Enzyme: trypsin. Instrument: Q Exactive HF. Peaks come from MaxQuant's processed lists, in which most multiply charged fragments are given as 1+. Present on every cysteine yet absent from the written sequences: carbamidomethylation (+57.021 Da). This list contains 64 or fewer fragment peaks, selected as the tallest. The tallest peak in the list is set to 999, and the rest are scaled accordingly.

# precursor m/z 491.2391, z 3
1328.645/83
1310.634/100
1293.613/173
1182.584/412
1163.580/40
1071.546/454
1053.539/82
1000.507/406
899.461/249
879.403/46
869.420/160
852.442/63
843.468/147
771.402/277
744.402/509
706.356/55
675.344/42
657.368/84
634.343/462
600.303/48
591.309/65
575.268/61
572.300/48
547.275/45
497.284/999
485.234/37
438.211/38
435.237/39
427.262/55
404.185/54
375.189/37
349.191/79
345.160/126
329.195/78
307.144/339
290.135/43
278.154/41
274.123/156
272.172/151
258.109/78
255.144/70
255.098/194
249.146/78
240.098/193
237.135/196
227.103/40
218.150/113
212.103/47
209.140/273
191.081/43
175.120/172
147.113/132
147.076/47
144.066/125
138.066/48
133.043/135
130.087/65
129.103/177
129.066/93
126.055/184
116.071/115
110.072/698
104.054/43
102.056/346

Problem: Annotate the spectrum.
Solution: 175.120 y1 | 272.172 y2 | 497.284 y4 | 249.146 y4(2+) | 634.343 y5 | 771.402 y6 | 899.461 y8 | 1000.507 y9 | 1071.546 y10 | 600.303 y11(2+) | 1328.645 y12 | 144.066 b1 | 255.144 y2-NH3 | 1053.539 y10-H2O | 1182.584 y11-NH3 | 1310.634 y12-H2O | 255.098 b2-H2O | 116.071 a1 | 485.234 prec-H2O(3+) | 129.066 internal GA | 240.098 internal EQ-H2O | 258.109 internal EQ | 102.056 imm. E | 110.072 imm. H

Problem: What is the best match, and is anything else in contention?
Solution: (+42.01)-TEQATGAHHPQPR
Est. probability: 99%

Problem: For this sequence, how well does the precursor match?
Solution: With a calculated m/z of 491.2394, the error comes to -0.6 ppm.

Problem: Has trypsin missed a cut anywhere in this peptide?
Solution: No missed sites.

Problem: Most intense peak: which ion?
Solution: The ion y4 accounts for m/z 497.284: the last 4 residues (PQPR), charge 1+.

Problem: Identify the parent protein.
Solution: Acetolactate synthase (ilvB2, A0ABY3YXL5), residues 2 to 14.